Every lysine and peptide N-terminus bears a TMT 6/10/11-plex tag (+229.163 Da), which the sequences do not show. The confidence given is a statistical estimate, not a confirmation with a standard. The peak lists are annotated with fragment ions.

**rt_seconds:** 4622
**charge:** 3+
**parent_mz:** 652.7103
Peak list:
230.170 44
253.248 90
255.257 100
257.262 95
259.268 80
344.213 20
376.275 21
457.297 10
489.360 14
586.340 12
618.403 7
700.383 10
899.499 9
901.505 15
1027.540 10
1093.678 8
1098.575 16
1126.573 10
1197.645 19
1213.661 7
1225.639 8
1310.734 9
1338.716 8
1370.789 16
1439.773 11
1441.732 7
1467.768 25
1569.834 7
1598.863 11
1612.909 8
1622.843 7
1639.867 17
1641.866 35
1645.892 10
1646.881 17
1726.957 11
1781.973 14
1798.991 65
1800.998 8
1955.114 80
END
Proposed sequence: unassigned

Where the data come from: The sample originates from Lathyrus oleraceus subsp. oleraceus. Sample details: material: seed protein isolate. Proteolytic enzyme: trypsin. Instrument = Q Exactive.